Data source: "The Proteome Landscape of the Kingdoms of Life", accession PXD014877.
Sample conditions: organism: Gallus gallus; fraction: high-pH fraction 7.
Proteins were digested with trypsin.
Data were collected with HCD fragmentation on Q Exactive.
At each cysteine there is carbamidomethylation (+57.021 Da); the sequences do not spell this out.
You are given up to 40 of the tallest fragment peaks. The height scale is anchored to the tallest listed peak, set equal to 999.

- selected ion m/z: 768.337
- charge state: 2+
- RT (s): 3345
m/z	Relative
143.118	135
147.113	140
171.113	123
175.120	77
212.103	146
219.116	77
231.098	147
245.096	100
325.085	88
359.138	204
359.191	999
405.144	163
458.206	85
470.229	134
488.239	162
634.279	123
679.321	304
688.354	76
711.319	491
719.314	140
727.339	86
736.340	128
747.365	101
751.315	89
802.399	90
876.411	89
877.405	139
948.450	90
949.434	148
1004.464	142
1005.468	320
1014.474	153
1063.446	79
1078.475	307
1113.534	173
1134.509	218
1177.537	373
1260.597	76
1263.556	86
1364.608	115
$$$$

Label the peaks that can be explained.
- y1, 147.11
- y3, 359.19
- y4, 488.24
- y6, 688.35
- y7, 802.40
- y8, 949.43
- y9, 1078.48
- y10, 1177.54
- y12++, 711.32
- b2, 212.10
- b3, 359.14
- b4, 458.21
- y4-H2O, 470.23
- y9-CH4SO, 1014.47
- y12-CH4SO++, 679.32
- p-CH4SO++, 736.34
- int PM[+15.9949], 245.10

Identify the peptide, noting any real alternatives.
NPM[+15.9949]VEM[+15.9949]NSIEPDK
Assignment confidence: near certain, 99%

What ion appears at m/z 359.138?
The annotation at m/z 359.138 is b3, which stands for the first 3 residues (NPM), charge 1+.

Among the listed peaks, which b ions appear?
b2, b3 and b4.

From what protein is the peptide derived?
Solute carrier family 2, facilitated glucose transporter member 3 (SLC2A3, P28568, Gallus gallus), residues 481 to 493; it is shared, with other genes numbering 1.